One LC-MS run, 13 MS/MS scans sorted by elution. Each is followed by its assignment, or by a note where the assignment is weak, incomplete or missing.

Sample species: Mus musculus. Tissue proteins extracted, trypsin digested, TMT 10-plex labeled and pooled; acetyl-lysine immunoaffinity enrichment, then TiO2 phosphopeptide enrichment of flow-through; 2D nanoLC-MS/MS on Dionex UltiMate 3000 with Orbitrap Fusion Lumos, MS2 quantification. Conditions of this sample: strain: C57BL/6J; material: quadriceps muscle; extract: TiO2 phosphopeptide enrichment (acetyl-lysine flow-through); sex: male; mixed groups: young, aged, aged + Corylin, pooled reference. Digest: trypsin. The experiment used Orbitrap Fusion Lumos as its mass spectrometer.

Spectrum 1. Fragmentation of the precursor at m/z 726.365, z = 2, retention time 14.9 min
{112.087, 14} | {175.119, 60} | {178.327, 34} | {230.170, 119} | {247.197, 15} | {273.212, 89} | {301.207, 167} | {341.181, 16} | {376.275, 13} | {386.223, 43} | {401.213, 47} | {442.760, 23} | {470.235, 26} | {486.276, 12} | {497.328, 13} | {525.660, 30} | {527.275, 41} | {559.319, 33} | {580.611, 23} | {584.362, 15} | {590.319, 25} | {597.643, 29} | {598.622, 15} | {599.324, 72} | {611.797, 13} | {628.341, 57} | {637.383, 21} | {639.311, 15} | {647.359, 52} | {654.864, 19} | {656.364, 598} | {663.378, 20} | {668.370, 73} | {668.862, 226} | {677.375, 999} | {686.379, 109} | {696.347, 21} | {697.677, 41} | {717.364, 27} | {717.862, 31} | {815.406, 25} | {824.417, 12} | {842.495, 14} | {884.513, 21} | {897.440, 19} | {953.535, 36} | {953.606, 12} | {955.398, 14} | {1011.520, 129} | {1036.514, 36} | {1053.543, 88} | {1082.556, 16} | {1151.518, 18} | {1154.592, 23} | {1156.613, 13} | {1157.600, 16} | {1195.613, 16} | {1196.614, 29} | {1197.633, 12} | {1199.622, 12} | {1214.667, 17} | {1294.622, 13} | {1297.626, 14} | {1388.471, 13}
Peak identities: y1 = 175.119; y3 = 401.213; y8 = 955.398; y10 = 1151.518; b1 = 301.207; b3 = 497.328; b4 = 584.362; b7 = 884.513; b7++ = 442.760; b10++ = 639.311; y4-H3PO4 = 470.235; y10-H3PO4 = 1053.543; y10-H3PO4++ = 527.275; b8-H3PO4 = 953.535; b10-H3PO4++ = 590.319; a1 = 273.212; precursor-H3PO4++ = 677.375; precursor-H2O++ = 717.364; int(PVSG) = 341.181; imm R-NH3 = 112.087; cleaved tag = 230.170; precursor-H2O++ 13C = 717.862
Candidate peptides:
1. (+229.16)-APVSGSRS(+79.97)PER | 99%
Explained intensity: 49%; Backbone bonds with an ion: 6 of 10; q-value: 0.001; Order not shown by the fragments: P2-V3, G5-R7, P9-E10

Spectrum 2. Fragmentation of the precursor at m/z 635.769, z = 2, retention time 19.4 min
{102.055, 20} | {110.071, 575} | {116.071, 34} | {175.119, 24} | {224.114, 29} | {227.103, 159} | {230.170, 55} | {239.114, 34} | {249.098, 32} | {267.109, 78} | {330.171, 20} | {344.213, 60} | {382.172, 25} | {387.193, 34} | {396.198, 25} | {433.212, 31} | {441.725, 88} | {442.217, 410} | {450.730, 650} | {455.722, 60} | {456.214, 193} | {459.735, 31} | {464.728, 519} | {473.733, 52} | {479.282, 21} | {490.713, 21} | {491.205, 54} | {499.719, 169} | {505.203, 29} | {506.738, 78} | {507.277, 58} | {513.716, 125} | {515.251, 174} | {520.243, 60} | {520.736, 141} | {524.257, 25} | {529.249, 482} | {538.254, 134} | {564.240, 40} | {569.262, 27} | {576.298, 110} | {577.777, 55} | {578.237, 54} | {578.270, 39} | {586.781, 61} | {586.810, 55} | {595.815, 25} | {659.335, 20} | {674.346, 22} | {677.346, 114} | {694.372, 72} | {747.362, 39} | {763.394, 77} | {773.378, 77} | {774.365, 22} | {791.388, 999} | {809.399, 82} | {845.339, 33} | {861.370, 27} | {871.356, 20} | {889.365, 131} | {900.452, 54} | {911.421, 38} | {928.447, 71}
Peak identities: y1 = 116.071; y3 = 382.172; b1 = 344.213; b2 = 507.277; b5 = 889.365; b6++ = 513.716; b7++ = 578.237; y2-H2O = 227.103; b3-H3PO4 = 576.298; b4-H3PO4 = 677.346; b5-H3PO4 = 791.388; b5-H2O = 871.356; b6-H3PO4 = 928.447; b6-H3PO4++ = 464.728; b6-NH3++ = 505.203; b7-H3PO4++ = 529.249; a2 = 479.282; a5 = 861.370; precursor-H3PO4++ = 586.781; int(HE-CO) = 239.114; int(HE-H2O) = 249.098; int(HE) = 267.109; imm E = 102.055; imm H = 110.071; cleaved tag = 230.170
Candidate peptides:
1. (+229.16)-NYS(+79.97)TNHEP | 90%
2. (+229.16)-NYST(+79.97)NHEP | 10%
Same sequence; the site is what is uncertain.
Explained intensity: 54%; Backbone bonds with an ion: 5 of 7; Order not shown by the fragments: S3-N5

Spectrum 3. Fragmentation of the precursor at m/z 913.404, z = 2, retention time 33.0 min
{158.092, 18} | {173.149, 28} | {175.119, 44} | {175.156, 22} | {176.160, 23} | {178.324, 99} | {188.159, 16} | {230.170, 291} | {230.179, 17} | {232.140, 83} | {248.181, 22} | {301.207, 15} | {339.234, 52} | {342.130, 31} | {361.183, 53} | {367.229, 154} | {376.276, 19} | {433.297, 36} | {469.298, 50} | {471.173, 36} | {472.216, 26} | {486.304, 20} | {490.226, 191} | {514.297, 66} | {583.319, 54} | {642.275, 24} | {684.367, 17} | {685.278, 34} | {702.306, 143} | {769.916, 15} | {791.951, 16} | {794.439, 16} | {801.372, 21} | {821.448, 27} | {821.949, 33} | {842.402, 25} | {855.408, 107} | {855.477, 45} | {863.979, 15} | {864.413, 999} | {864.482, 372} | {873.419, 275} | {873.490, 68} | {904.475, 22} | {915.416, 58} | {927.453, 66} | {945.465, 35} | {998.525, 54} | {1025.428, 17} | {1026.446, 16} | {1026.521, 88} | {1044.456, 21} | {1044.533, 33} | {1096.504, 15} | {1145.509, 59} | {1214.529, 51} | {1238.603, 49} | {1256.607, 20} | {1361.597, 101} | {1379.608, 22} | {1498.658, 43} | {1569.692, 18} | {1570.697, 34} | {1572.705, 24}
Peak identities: y1 = 175.119; y2 = 232.140; y3 = 361.183; y4 = 490.226; y6 = 702.306; y7 = 801.372; y8 = 915.416; y9 = 1044.456; y10 = 1145.509; b1 = 367.229; b2 = 514.297; b6 = 1025.428; y1-NH3 = 158.092; y4-H2O = 472.216; y6-NH3 = 685.278; y9-H2O = 1026.446; y11-H3PO4 = 1214.529; y12-H3PO4 = 1361.597; b3-H3PO4 = 583.319; b4-H3PO4 = 684.367; b6-H3PO4 = 927.453; b7-H3PO4 = 1026.521; b9-H3PO4 = 1238.603; a1 = 339.234; a2 = 486.304; precursor-H3PO4++ = 864.413; int(PDE) = 342.130; int(PDEE) = 471.173; cleaved tag = 230.170
Candidate peptides:
1. (+229.16)-HFS(+79.97)TENVPDEEGR | 98%
Explained intensity: 63%; Backbone bonds with an ion: 11 of 12; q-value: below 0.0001; Order not shown by the fragments: P8-D9

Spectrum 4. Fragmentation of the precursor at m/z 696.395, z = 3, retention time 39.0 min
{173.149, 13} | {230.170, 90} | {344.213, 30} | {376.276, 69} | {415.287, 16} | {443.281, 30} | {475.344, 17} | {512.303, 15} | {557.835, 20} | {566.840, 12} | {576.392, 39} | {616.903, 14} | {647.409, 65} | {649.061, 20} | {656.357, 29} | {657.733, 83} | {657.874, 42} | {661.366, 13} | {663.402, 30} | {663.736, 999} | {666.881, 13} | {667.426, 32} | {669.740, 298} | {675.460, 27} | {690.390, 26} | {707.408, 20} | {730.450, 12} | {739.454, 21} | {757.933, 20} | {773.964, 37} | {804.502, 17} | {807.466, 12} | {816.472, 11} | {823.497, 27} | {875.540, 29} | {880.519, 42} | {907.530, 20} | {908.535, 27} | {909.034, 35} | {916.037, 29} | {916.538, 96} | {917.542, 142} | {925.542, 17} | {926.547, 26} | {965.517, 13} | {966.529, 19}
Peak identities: y1 = 376.276; y2 = 475.344; y3 = 576.392; y4 = 675.460; y5 = 804.502; y6 = 875.540; y7++ = 616.903; y8++ = 667.426; y10++ = 739.454; b1 = 344.213; b2 = 443.281; y10-H2O++ = 730.450; y11-H3PO4++ = 773.964; y12-H3PO4++ = 823.497; b3-H3PO4 = 512.303; b5-H3PO4 = 656.357; b7-H3PO4++ = 557.835; b9-H3PO4++ = 657.874; b10-H3PO4++ = 707.408; b11-H3PO4++ = 757.933; b12-H3PO4++ = 807.466; a2 = 415.287; precursor-H3PO4+++ = 663.736; precursor-H2O+++ = 690.390; cleaved tag = 230.170
Candidate peptides:
1. (+229.16)-NVS(+79.97)GSTK(+229.16)AEVTVK(+229.16) | 65%
2. (+229.16)-NVSGS(+79.97)TK(+229.16)AEVTVK(+229.16) | 30%
Same sequence; the site is what is uncertain.

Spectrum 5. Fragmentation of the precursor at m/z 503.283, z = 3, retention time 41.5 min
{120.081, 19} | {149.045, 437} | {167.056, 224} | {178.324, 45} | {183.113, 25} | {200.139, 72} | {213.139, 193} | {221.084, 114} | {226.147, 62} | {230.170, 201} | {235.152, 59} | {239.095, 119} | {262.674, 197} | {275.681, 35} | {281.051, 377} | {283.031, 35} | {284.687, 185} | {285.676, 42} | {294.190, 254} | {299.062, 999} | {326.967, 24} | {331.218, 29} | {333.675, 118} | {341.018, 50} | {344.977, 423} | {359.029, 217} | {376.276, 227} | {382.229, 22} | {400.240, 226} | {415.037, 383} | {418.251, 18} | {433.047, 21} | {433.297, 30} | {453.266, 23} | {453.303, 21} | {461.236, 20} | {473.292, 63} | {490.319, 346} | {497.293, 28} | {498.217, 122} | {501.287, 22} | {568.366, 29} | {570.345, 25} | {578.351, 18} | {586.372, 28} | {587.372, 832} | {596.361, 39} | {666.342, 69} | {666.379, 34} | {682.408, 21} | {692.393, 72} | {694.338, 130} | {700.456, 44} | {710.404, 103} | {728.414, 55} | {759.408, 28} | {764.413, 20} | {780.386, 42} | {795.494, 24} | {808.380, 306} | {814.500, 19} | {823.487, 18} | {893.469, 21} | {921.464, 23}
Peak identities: y1 = 376.276; y2 = 490.319; y3 = 587.372; y3++ = 294.190; y4 = 700.456; y5 = 814.500; b1 = 331.218; b2 = 498.217; b4 = 694.338; b5 = 808.380; b6 = 921.464; y2-NH3 = 473.292; y3-NH3 = 570.345; y3-NH3++ = 285.676; b2-H3PO4 = 400.240; b3-H3PO4 = 497.293; b4-H3PO4 = 596.361; b5-H3PO4 = 710.404; b6-H3PO4 = 823.487; a4 = 666.342; a5 = 780.386; a6 = 893.469; cleaved tag = 230.170
Candidate peptides:
1. (+229.16)-TS(+79.97)PVNLPNK(+229.16) | 99%
Explained intensity: 39%; Backbone bonds with an ion: 7 of 8; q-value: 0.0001; Order not shown by the fragments: P3-V4

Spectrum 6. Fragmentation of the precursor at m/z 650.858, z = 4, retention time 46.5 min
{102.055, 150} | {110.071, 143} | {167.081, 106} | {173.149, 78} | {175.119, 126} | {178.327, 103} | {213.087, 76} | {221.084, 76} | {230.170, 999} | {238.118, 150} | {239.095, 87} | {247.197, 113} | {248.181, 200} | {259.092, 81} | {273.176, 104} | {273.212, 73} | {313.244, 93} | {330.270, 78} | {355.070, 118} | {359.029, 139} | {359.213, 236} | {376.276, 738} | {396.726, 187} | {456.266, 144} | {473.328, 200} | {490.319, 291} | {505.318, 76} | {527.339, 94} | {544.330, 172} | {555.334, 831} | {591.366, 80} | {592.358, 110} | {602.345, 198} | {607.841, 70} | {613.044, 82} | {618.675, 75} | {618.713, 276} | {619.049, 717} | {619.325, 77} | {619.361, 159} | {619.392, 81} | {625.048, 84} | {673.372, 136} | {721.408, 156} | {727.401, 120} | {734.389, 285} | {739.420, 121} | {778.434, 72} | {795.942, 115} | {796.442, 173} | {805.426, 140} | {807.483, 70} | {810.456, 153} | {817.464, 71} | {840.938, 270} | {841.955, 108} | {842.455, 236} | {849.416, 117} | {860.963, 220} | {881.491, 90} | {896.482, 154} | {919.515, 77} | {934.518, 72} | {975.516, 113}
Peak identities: y1 = 376.276; y2 = 490.319; y3 = 619.361; y4 = 734.389; y5 = 805.426; y10++ = 795.942; b1 = 359.213; b2 = 456.266; b3 = 555.334; b5 = 739.420; b6 = 810.456; b7 = 881.491; b12++ = 841.955; b5-H2O = 721.408; a3 = 527.339; int(EGK(+229.16)) = 544.330; int(EGK(+229.16)E) = 673.372; imm E = 102.055; cleaved tag = 230.170; y10++ 13C = 796.442
Candidate peptides:
1. (+229.16)-EPVPSAAEGK(+229.16)EELADENK(+229.16) | 99%
Explained intensity: 48%; Backbone bonds with an ion: 13 of 17; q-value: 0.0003; Order not shown by the fragments: P4-S5, G9-E12

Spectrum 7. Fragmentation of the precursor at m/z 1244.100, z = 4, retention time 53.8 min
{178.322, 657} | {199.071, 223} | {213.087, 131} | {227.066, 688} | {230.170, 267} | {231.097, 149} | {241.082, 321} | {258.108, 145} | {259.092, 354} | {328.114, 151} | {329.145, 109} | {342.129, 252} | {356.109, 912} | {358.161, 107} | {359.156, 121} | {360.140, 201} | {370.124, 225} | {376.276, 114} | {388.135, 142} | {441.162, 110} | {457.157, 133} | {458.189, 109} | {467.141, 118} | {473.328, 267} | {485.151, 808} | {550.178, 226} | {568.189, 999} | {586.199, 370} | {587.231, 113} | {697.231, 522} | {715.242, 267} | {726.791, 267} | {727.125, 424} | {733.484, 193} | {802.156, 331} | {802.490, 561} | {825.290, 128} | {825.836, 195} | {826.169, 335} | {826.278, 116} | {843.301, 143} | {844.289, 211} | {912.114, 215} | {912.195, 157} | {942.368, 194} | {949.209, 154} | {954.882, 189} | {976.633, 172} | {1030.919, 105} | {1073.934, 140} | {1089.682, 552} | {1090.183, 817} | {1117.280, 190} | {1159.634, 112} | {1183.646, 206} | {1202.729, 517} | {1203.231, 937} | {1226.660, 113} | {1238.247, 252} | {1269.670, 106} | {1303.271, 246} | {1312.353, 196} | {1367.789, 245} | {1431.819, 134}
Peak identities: y1 = 376.276; y2 = 473.328; y9++ = 733.484; y10++ = 912.114; y11++ = 976.633; y13++ = 1089.682; y13+++ = 726.791; y15++ = 1202.729; y15+++ = 802.156; y16++ = 1238.247; y16+++ = 825.836; b2-H3PO4 = 227.066; b3-H3PO4 = 356.109; b4-H3PO4 = 485.151; b5-H3PO4 = 586.199; b6-H3PO4 = 715.242; b7-H3PO4 = 843.301; b8-H3PO4 = 942.368; int(EAQ) = 329.145; int(EET-H2O) = 342.129; int(VEE) = 358.161; int(TEQ) = 359.156; int(EET) = 360.140; int(EEE-H2O) = 370.124; int(EEE) = 388.135; int(EEAQ) = 458.189; cleaved tag = 230.170; y13+++ 13C = 727.125; y15+++ 13C = 802.490; y16+++ 13C = 826.169; y13++ 13C = 1090.183; y15++ 13C = 1203.231
Candidate peptides:
1. (+42.01)-S(+79.97)DEETEQVEEEAQEEEVQEEAPEPEEK(+229.16)PRPK(+229.16)LTAPK(+229.16) | 90%
Explained intensity: 61%; Backbone bonds with an ion: 8 of 35; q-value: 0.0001; Order not shown by the fragments: S1-E20, P22-E23, P24-E25, P28-A34

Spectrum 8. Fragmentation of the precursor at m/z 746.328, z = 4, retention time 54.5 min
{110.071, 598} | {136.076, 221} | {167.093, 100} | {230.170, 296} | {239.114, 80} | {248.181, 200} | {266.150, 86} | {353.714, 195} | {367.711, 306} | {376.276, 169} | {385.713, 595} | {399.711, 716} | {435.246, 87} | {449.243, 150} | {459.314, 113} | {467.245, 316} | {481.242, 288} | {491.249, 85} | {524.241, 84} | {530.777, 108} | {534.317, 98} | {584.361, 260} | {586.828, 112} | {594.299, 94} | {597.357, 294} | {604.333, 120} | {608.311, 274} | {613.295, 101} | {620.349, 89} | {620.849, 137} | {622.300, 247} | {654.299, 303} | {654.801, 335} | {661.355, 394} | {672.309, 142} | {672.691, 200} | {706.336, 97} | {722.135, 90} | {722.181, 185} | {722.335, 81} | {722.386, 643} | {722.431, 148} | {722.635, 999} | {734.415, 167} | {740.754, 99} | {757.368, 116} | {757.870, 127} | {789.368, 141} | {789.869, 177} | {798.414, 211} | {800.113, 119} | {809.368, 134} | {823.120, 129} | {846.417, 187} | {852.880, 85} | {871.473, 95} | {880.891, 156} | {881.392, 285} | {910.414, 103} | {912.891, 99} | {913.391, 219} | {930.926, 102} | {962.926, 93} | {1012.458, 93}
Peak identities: y1 = 376.276; y3 = 672.309; y4 = 809.368; y5 = 910.414; y6++ = 524.241; y8++ = 654.299; b2 = 491.249; b3 = 604.333; b4 = 661.355; b5 = 798.414; b5++ = 399.711; b6++ = 481.242; b7++ = 530.777; y2-CH4SO = 459.314; y3-CH4SO = 608.311; y5-CH4SO = 846.417; y8-CH4SO++ = 622.300; y13-H3PO4++ = 912.891; b4-CH4SO = 597.357; b5-CH4SO = 734.415; b12-H3PO4++ = 789.368; imm H = 110.071; imm Y = 136.076; cleaved tag = 230.170; y8++ 13C = 654.801; b12-H3PO4++ 13C = 789.869
Candidate peptides:
1. (+229.16)-NM(+15.99)LGHYVGS(+79.97)FEDPYHTHC(+45.99)M(+15.99)K(+229.16) | 99%
Explained intensity: 46%; Backbone bonds with an ion: 12 of 19; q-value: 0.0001; Order not shown by the fragments: N1-M2, G8-D12, P13-Y14, C18-M19

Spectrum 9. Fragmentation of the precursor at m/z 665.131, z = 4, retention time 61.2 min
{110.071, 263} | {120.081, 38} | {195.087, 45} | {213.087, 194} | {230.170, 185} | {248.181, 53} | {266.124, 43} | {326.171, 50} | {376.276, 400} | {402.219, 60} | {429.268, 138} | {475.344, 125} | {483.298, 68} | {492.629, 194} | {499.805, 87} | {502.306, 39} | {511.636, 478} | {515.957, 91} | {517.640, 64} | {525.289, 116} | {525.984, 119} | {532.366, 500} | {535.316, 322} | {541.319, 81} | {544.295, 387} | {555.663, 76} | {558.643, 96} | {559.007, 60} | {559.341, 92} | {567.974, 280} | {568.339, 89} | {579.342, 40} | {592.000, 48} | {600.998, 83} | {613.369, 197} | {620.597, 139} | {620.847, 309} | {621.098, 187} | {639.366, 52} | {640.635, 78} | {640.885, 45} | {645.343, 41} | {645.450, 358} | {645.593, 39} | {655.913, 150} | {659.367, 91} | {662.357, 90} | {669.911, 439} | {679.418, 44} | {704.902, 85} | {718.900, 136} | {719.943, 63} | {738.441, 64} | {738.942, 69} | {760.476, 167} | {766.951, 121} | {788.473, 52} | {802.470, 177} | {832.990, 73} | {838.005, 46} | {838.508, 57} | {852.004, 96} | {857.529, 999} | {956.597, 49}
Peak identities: y1 = 376.276; y2 = 475.344; y3 = 532.366; y4 = 645.450; y5 = 760.476; y6 = 857.529; y6++ = 429.268; y7 = 956.597; y13+++ = 502.306; b2 = 402.219; b9++ = 662.357; b10++ = 718.900; b11+++ = 525.289; b12+++ = 544.295; b13+++ = 567.974; b14+++ = 600.998; b6-H3PO4++ = 499.805; b9-H3PO4++ = 613.369; b10-H3PO4++ = 669.911; b11-H3PO4++ = 738.441; b12-H3PO4++ = 766.951; b13-H3PO4++ = 802.470; b14-H3PO4++ = 852.004; precursor-H3PO4++++ = 640.635; int(HG) = 195.087; int(PD) = 213.087; int(HGA) = 266.124; int(PDI) = 326.171; imm H = 110.071; cleaved tag = 230.170; precursor-H3PO4++++ 13C = 640.885; b11-H3PO4++ 13C = 738.942
Candidate peptides:
1. (+229.16)-GDLK(+229.16)GS(+79.97)GLGLHGAVPDIGVK(+229.16) | 99%
Explained intensity: 64%; Backbone bonds with an ion: 13 of 19; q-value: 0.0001; Order not shown by the fragments: G1-D2, L3-G7, L8-G9

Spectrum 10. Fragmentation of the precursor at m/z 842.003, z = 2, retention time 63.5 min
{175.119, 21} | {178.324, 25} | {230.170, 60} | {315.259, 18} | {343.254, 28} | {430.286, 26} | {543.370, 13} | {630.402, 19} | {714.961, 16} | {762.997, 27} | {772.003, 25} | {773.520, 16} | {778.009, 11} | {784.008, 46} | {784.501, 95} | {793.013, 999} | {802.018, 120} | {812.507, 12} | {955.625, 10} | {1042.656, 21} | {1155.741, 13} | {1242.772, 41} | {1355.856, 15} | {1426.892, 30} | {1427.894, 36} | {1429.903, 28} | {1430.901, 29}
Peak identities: y1 = 175.119; y4 = 773.520; b1 = 343.254; b2 = 430.286; b3 = 543.370; b4 = 630.402; y6-H3PO4 = 955.625; y7-H3PO4 = 1042.656; y8-H3PO4 = 1155.741; y9-H3PO4 = 1242.772; b6-H3PO4 = 812.507; a1 = 315.259; precursor-H3PO4++ = 793.013; cleaved tag = 230.170
Candidate peptides:
1. (+229.16)-LSLSLS(+79.97)QK(+229.16)LR | 99%
Explained intensity: 72%; Backbone bonds with an ion: 6 of 9; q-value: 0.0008; Order not shown by the fragments: L5-S6, Q7-L9

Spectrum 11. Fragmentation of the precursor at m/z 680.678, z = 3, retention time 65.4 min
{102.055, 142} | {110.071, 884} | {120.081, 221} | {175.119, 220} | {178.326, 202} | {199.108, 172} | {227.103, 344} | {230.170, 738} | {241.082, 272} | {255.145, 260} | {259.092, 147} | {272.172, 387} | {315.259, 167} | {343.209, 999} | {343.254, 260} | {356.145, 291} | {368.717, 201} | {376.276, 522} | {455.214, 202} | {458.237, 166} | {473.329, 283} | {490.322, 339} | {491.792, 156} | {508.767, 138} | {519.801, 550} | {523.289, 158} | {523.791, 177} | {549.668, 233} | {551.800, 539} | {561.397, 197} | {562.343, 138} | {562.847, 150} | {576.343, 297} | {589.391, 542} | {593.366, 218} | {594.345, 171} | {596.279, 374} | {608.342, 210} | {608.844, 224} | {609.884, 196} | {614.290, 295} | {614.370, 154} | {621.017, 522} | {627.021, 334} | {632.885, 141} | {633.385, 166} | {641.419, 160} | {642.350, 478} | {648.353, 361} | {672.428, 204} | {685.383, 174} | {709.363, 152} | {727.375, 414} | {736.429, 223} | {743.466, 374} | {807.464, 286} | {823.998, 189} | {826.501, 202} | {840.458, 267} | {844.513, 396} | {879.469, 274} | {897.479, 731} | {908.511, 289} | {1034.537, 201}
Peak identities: y1 = 175.119; y2 = 272.172; y3 = 343.209; y4 = 458.237; b1 = 343.254; b2 = 490.322; b3 = 589.391; b4 = 736.429; b5 = 807.464; b6 = 908.511; b7++ = 523.289; b8++ = 551.800; b9++ = 608.342; y2-NH3 = 255.145; y6-H3PO4 = 614.290; y7-H3PO4 = 727.375; y8-H3PO4 = 840.458; y9-H3PO4 = 897.479; y10-H3PO4 = 1034.537; b4-CH4SO = 672.428; b5-CH4SO = 743.466; b6-CH4SO = 844.513; a1 = 315.259; a3 = 561.397; imm H = 110.071; imm F = 120.081; cleaved tag = 230.170; b7++ 13C = 523.791; b9++ 13C = 608.844
Candidate peptides:
1. (+229.16)-IFVM(+15.99)ATHGLLSS(+79.97)DAPR | 70%
2. (+229.16)-IFVM(+15.99)ATHGLLS(+79.97)SDAPR | 30%
Same sequence; the site is what is uncertain.

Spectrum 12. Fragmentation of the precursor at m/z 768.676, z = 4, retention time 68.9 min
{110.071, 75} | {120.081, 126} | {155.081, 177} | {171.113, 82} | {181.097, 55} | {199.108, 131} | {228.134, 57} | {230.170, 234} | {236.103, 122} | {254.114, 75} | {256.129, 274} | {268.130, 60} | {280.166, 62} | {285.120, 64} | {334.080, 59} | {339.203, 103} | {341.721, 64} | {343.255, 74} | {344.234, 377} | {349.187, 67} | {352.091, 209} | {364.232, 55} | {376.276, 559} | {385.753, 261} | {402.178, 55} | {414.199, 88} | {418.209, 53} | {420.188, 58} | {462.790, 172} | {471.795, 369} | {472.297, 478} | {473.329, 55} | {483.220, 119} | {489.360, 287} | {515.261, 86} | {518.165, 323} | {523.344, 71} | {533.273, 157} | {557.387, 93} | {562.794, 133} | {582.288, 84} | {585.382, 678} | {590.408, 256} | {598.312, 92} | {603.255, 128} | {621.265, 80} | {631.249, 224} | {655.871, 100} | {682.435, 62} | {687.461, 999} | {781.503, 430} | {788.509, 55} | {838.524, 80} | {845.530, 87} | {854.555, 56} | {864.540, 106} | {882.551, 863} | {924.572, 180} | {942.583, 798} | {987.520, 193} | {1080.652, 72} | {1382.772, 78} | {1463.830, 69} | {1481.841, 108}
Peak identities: y1 = 376.276; y2 = 489.360; y3 = 590.408; y4 = 687.461; y4++ = 344.234; y5 = 788.509; y6 = 845.530; y7 = 942.583; y7++ = 471.795; b1 = 343.255; b2 = 472.297; b3 = 585.382; b4 = 682.435; b5 = 781.503; b6 = 882.551; b8 = 1080.652; b11 = 1382.772; b12 = 1481.841; y5-H2O++ = 385.753; y7-H2O = 924.572; y7-H2O++ = 462.790; y17-H2O++ = 987.520; b6-H2O = 864.540; b12-H2O = 1463.830; a3 = 557.387; a6 = 854.555; int(PG) = 155.081; int(TP-CO) = 171.113; int(TP-H2O) = 181.097; int(TP) = 199.108; int(PGT) = 256.129; int(PSS(+79.97)-H2O) = 334.080; int(PSS(+79.97)) = 352.091; int(PTSQ) = 414.199; cleaved tag = 230.170
Candidate peptides:
1. (+229.16)-IEIPVTPTSQSVPSS(+79.97)PSIPGTPTLK(+229.16) | 65%
2. (+229.16)-IEIPVTPTSQSVPS(+79.97)SPSIPGTPTLK(+229.16) | 15%
3. (+229.16)-IEIPVTPTSQSVPSSPS(+79.97)IPGTPTLK(+229.16) | 15%
Same sequence; the site is what is uncertain.

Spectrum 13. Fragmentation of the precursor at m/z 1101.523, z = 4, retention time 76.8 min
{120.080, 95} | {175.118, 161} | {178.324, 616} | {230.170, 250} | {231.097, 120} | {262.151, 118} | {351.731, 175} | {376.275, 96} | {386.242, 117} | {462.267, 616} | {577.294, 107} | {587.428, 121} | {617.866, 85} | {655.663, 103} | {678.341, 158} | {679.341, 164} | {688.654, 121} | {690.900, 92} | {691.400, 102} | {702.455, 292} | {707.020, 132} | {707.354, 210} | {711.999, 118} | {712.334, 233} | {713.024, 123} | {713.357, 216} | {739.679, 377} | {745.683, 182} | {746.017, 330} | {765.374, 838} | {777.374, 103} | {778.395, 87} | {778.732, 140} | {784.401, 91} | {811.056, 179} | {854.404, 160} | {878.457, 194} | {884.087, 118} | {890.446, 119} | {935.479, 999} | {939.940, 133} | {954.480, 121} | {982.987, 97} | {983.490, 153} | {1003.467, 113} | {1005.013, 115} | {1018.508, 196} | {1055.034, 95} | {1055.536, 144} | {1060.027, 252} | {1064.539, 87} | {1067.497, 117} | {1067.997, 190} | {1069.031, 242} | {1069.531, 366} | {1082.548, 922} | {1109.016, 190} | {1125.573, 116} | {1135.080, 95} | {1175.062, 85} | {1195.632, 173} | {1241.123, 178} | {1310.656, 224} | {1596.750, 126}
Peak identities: y1 = 175.118; y2 = 262.151; y4 = 462.267; y5 = 577.294; y6 = 678.341; y7 = 765.374; y8 = 878.457; y9 = 935.479; y10 = 1082.548; y11 = 1195.632; y12 = 1310.656; y15 = 1596.750; b1 = 587.428; b2 = 702.455; b2++ = 351.731; b12++ = 1003.467; b14++ = 1067.497; b14+++ = 711.999; b15+++ = 745.683; y10-H2O = 1064.539; b3-H3PO4++ = 386.242; b11-H3PO4++ = 890.446; b12-H3PO4++ = 954.480; b13-H3PO4++ = 982.987; b14-H3PO4++ = 1018.508; b15-H3PO4++ = 1069.031; b15-H2O++ = 1109.016; b16-H3PO4++ = 1125.573; int(TE) = 231.097; imm F = 120.080; cleaved tag = 230.170; b14+++ 13C = 712.334; b15+++ 13C = 746.017; b13-H3PO4++ 13C = 983.490; b14++ 13C = 1067.997; b15-H3PO4++ 13C = 1069.531
Candidate peptides:
1. (+229.16)-K(+229.16)DS(+79.97)C(+45.99)NAEREFLQGATITEASAGNDDIFGLSTDSLSR | 99%
Explained intensity: 67%; Backbone bonds with an ion: 17 of 35; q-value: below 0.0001; Order not shown by the fragments: S3-Q12, G13-A14, I16-A21, G22-D24, S33-L34